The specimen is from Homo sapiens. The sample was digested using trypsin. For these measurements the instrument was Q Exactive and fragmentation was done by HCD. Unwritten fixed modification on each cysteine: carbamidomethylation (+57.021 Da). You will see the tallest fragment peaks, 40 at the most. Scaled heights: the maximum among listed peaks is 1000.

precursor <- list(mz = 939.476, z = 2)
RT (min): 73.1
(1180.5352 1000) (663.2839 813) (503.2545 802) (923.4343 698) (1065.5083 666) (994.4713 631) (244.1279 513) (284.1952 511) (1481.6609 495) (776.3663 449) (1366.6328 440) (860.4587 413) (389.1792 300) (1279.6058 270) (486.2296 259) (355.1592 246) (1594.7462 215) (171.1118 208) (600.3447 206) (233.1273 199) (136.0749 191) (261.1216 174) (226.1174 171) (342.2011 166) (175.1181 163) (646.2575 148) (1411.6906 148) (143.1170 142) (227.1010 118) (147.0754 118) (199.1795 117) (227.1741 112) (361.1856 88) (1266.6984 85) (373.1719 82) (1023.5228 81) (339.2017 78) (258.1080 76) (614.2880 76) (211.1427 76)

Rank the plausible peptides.
GIILDSVDAAFICPGSSR
How sure: very high

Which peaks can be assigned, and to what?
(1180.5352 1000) [y11] (663.2839 813) [y6] (503.2545 802) [y5] (923.4343 698) [y8] (1065.5083 666) [y10] (994.4713 631) [y9] (244.1279 513) [?] (284.1952 511) [b3] (1481.6609 495) [y14] (776.3663 449) [y7] (1366.6328 440) [y13] (860.4587 413) [?] (389.1792 300) [y4-NH3] (1279.6058 270) [y12] (486.2296 259) [y5-NH3] (355.1592 246) [?] (1594.7462 215) [y15] (171.1118 208) [b2] (600.3447 206) [?] (233.1273 199) [?] (136.0749 191) [?] (261.1216 174) [?] (226.1174 171) [?] (342.2011 166) [ILD internal] (175.1181 163) [y1] (646.2575 148) [y6-NH3] (1411.6906 148) [?] (143.1170 142) [a2] (227.1010 118) [?] (147.0754 118) [?] (199.1795 117) [II-CO internal] (227.1741 112) [II internal] (361.1856 88) [?] (1266.6984 85) [?] (373.1719 82) [SVDA internal] (1023.5228 81) [?] (339.2017 78) [?] (258.1080 76) [DAA internal] (614.2880 76) [?] (211.1427 76) [?]

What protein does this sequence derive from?
Hemopexin (HPX, P02790), residues 354 to 371.

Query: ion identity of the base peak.
The ion y11 accounts for m/z 1180.5352: the last 11 residues (DAAFICPGSSR), charge 1+.